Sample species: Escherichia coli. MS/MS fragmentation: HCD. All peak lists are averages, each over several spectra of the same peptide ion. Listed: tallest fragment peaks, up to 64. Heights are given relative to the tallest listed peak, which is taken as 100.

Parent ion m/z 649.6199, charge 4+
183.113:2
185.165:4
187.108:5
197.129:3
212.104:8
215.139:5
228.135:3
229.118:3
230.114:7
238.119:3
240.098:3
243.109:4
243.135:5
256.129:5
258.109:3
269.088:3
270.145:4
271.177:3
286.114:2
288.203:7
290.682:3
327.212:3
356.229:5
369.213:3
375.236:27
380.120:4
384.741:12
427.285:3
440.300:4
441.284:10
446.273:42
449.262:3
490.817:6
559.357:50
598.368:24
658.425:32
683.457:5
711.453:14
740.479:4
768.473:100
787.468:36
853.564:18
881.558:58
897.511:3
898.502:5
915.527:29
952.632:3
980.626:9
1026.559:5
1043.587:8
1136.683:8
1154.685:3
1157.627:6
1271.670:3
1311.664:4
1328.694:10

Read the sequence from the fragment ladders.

Neutral mass 2594.450 Da (precursor m/z 649.6199, 4+).

Reading the y ions from the C-terminus, with water plus a proton (19.018) as the start:
y2 288.203: +269.185 = a gap that may be L/I + R (this step gives no order)
y3 375.236: +87.033 = S
y4 446.273: +71.037 = A
y5 559.357: +113.084 = L/I
y6 658.425: +99.068 = V
y7 787.468: +129.043 = E
y8 915.527: +128.059 = Q
y9 1043.587: +128.060 = Q
y10 1157.627: +114.040 = N
y11 1271.670: +114.043 = N
y12 1328.694: +57.024 = G
Intact peptide (MH+) less the final y ion: 1266.76 = a gap (residues unknown)

b series (read from the N-terminus; start 1.007, a proton):
b? 327.212: +326.205 = a gap (residues unknown)
b? 440.300: +113.088 = L/I
b? 598.368: +158.068 = a gap that may be A + S, or G + T (this step gives no order)
b? 711.453: +113.085 = L/I
b? 768.473: +57.020 = G
b? 881.558: +113.085 = L/I
b? 980.626: +99.068 = V
b? 1154.685: +174.059 = a gap that may be A + C, or S + S (this step gives no order)

Across the two ladders, b 1154.685 to the complement of y 1328.694: 113.09 = L/I

These steps get as far as [326.205 Da]L[158.068 Da]LGLV[174.059 Da]LGNNQQEVLAS[269.185 Da], leaving the gaps open. Any L could be I.

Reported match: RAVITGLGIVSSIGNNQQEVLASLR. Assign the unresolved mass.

- RAV: calculated 326.207, observed 326.205
- TG: calculated 158.069, observed 158.068
- SS: calculated 174.064, observed 174.059
- LR: calculated 269.185, observed 269.185
Its calculated mass is 2594.450 Da, and the precursor gives 2594.450.

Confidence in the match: 0.99
Annotation: y_2 288.203, y_3 375.236, y_4 446.273, y_5 559.357, y_6 658.425, y_7 787.468, y_8 915.527, y_9 1043.587, y_10 1157.627, y_11 1271.670, y_12 1328.694, b_3 327.212, b_4 440.300, b_5++ 271.177, b_6 598.368, b_7 711.453, b_7++ 356.229, b_8 768.473, b_8++ 384.741, b_9 881.558, b_9++ 441.284, b_10 980.626, b_10++ 490.817, b_12 1154.685, y_8-H2O 897.511, y_8-NH3 898.502, y_8-H2O++ 449.262, y_9-NH3 1026.559, y_12-NH3 1311.664, b_6-H2O++ 290.682, b_12-H2O 1136.683, a_7 683.457, a_8 740.479, a_9 853.564, a_10 952.632, int(VS) 187.108, int(IT-H2O) 197.129, int(IT) 215.139, int(GLG) 228.135, int(EV) 229.118, int(QE-CO) 230.114, int(QE-H2O) 240.098, int(NQ) 243.109, int(QE) 258.109, int(GNN) 286.114